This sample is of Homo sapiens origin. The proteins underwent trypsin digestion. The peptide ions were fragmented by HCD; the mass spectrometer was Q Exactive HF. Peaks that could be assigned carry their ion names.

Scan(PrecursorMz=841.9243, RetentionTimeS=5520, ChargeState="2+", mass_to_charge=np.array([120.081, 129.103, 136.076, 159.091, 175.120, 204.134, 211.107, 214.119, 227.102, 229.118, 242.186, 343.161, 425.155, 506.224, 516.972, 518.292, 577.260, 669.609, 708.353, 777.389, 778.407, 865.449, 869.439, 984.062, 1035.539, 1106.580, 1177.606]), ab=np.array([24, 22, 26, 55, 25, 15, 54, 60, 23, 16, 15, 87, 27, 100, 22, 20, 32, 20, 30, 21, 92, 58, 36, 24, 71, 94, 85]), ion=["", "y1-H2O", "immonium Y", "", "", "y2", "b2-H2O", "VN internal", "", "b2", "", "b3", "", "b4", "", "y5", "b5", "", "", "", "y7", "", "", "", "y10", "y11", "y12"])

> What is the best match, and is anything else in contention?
{"[Acetyl]-SVNYAAGLSPYADKGK": 0.99}

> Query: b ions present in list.
b2, b3, b4 and b5.

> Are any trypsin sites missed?
Yes: after K14 (1 in all).

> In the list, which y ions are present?
y2, y5, y7, y10, y11 and y12.

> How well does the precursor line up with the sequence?
Error +1.7 ppm vs. calculated m/z 841.9229.